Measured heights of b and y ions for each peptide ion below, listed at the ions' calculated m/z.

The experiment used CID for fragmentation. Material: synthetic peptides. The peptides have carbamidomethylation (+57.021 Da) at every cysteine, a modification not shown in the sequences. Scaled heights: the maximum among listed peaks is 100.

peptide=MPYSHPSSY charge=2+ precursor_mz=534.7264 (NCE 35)
182.08 6 (y1)
229.10 5 (b2)
269.11 15 (y2)
308.63 1 (b5(2+))
339.15 1 (y6(2+))
356.15 2 (y3)
357.16 1 (b6(2+))
392.16 13 (b3)
400.67 7 (b7(2+))
420.68 13 (y7(2+))
444.19 18 (b8(2+))
453.20 59 (y4)
469.21 100 (y8(2+))
479.20 2 (b4)
590.26 3 (y5)
616.25 52 (b5)
677.29 11 (y6)
713.31 2 (b6)
800.34 16 (b7)
840.35 38 (y7)
887.37 6 (b8)
937.41 69 (y8)

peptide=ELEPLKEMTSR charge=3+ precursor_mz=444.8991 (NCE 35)
175.12 1 (y1)
182.10 1 (y3(2+))
243.13 4 (b2)
247.62 4 (y4(2+))
262.15 5 (y2)
312.14 3 (y5(2+))
363.20 23 (y3)
372.18 1 (b3)
376.19 14 (y6(2+))
420.23 1 (b7(2+))
469.23 1 (b4)
481.26 100 (y8(2+))
485.75 1 (b8(2+))
494.24 10 (y4)
536.27 5 (b9(2+))
545.78 14 (y9(2+))
579.79 1 (b10(2+))
582.31 1 (b5)
602.32 1 (y10(2+))
623.28 3 (y5)
710.41 1 (b6)
751.38 1 (y6)
839.45 1 (b7)
864.46 1 (y7)
970.49 1 (b8)

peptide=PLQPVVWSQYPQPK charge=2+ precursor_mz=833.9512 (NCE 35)
244.17 2 (y2)
339.20 25 (b3)
372.22 1 (y3)
424.22 1 (y7(2+))
436.26 1 (b4)
469.28 11 (y4)
517.26 1 (y8(2+))
535.32 5 (b5)
566.79 2 (y9(2+))
616.33 1 (y10(2+))
632.34 9 (y5)
634.39 15 (b6)
664.85 6 (y11(2+))
728.88 15 (y12(2+))
760.40 5 (y6)
785.42 1 (y13(2+))
820.47 10 (b7)
847.43 19 (y7)
907.50 3 (b8)
1033.51 35 (y8)
1035.56 6 (b9)
1132.58 14 (y9)
1198.63 12 (b10)
1231.65 3 (y10)
1295.68 1 (b11)
1328.70 100 (y11)
1423.74 8 (b12)
1456.76 4 (y12)
1569.84 1 (y13)

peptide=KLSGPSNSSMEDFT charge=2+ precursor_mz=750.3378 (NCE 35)
242.19 1 (b2)
267.13 4 (y2)
329.22 4 (b3)
382.16 1 (y3)
386.20 3 (b8(2+))
386.24 3 (b4)
483.29 1 (b5)
495.24 1 (b10(2+))
511.20 3 (y4)
559.76 3 (b11(2+))
570.32 3 (b6)
617.27 17 (b12(2+))
642.24 6 (y5)
684.37 11 (b7)
690.81 100 (b13(2+))
729.28 9 (y6)
771.40 5 (b8)
816.31 3 (y7)
858.43 8 (b9)
930.35 2 (y8)
989.47 14 (b10)
1017.38 1 (y9)
1114.44 3 (y10)
1118.51 18 (b11)
1171.46 5 (y11)
1233.54 21 (b12)
1258.49 5 (y12)
1371.57 1 (y13)
1380.61 2 (b13)

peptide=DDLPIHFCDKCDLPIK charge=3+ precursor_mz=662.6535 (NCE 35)
231.06 1 (b2)
260.20 1 (y2)
293.18 1 (y5(2+))
344.15 2 (b3)
346.17 1 (b6(2+))
357.25 3 (y3)
373.20 1 (y6(2+))
437.25 3 (y7(2+))
441.20 1 (b4)
470.33 8 (y4)
494.76 1 (y8(2+))
554.28 2 (b5)
557.24 3 (b9(2+))
574.78 3 (y9(2+))
585.36 2 (y5)
621.28 3 (b10(2+))
648.31 11 (y10(2+))
691.34 2 (b6)
701.30 2 (b11(2+))
716.84 15 (y11(2+))
745.39 8 (y6)
758.81 11 (b12(2+))
773.38 8 (y12(2+))
815.36 3 (b13(2+))
821.91 100 (y13(2+))
838.41 2 (b7)
863.88 2 (b14(2+))
873.49 2 (y7)
878.45 11 (y14(2+))
920.42 7 (b15(2+))
935.96 1 (y15(2+))
988.51 1 (y8)
998.44 1 (b8)
1113.47 3 (b9)
1148.54 1 (y9)
1241.56 1 (b10)
1295.61 1 (y10)
1432.67 1 (y11)

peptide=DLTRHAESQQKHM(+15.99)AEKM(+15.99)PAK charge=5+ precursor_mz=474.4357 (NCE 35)
147.11 2 (y1)
158.10 1 (y3(2+))
197.45 1 (y5(3+))
208.45 1 (b5(3+))
218.15 1 (y2)
229.12 1 (b2)
231.62 1 (y4(2+))
232.13 1 (b6(3+))
240.46 2 (y6(3+))
275.14 1 (b7(3+))
295.67 1 (y5(2+))
304.15 1 (b8(3+))
312.17 2 (b5(2+))
313.15 1 (y8(3+))
315.20 3 (y3)
330.17 1 (b3)
346.84 1 (b9(3+))
347.69 2 (b6(2+))
358.84 3 (y9(3+))
360.19 1 (y6(2+))
401.54 1 (y10(3+))
412.21 2 (b7(2+))
432.22 4 (b11(3+))
444.23 5 (y11(3+))
455.72 11 (b8(2+))
462.24 100 (y4)
469.23 1 (y8(2+))
477.91 1 (b12(3+))
486.27 3 (b4)
486.91 2 (y12(3+))
515.92 7 (y13(3+))
519.75 13 (b9(2+))
526.92 5 (b13(3+))
537.76 18 (y9(2+))
550.60 2 (b14(3+))
558.94 5 (y14(3+))
582.62 7 (y15(3+))
583.78 8 (b10(2+))
590.33 3 (y5)
593.61 6 (b15(3+))
601.80 2 (y10(2+))
623.33 4 (b5)
628.30 1 (y16(3+))
636.31 4 (b16(3+))
647.83 3 (b11(2+))
665.83 2 (y11(2+))
685.32 1 (b17(3+))
694.36 1 (b6)
714.02 1 (y18(3+))
716.36 1 (b12(2+))
717.67 1 (b18(3+))
719.38 1 (y6)
729.86 1 (y12(2+))
741.35 1 (b19(3+))
773.38 1 (y13(2+))
790.41 1 (y7)
823.41 1 (b7)
825.39 1 (b14(2+))
837.90 1 (y14(2+))
873.42 1 (y15(2+))
889.92 1 (b15(2+))
910.44 1 (b8)
937.45 1 (y8)
941.95 1 (y16(2+))
1038.50 1 (b9)
1074.51 1 (y9)
1166.55 1 (b10)
1294.65 1 (b11)